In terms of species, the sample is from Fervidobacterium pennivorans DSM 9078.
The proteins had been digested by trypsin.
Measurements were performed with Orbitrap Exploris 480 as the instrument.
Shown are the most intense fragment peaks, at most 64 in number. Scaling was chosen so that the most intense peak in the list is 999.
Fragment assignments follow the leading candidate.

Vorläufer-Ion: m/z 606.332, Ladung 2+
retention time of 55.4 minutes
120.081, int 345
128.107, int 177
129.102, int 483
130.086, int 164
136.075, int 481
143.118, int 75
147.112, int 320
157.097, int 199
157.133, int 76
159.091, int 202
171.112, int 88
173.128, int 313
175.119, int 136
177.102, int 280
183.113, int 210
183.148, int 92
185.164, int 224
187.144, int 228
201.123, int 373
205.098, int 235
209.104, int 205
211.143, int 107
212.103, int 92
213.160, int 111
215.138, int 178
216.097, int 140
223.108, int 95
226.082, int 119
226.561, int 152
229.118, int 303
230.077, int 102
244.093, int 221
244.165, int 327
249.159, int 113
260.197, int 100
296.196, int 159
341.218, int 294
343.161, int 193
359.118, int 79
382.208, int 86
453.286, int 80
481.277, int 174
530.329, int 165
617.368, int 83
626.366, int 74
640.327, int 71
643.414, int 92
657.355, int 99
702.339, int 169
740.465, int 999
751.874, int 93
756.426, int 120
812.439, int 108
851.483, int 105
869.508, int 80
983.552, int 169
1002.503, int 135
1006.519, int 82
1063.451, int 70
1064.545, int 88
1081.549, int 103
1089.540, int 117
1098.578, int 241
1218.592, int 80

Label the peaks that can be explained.
y1 +K = 147.112, y2 +I = 260.197, y5 +GNV = 530.329, y6 +L = 643.414, y7 +P = 740.465, y8 +E = 869.508, y9 +N = 983.552, y10 +D = 1098.578, b2 +ID = 229.118, b3 +N = 343.161, y1-H2O = 129.102, y1-NH3 = 130.086, y10-NH3 = 1081.549, a2 = 201.123, int(DNE) = 359.118, int(PLGN) = 382.208, int(PLGNV) = 481.277

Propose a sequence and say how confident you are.
1. IDNEPLGNVIK, 99%
Apparently also in the isolation window: VTLVANENYWREPPK, charge 3, m/z 605.98; its peaks: y2 = 244.165, y3 = 341.218, y5 = 626.366, y6 = 812.439, y8 = 1089.540, y9 = 1218.592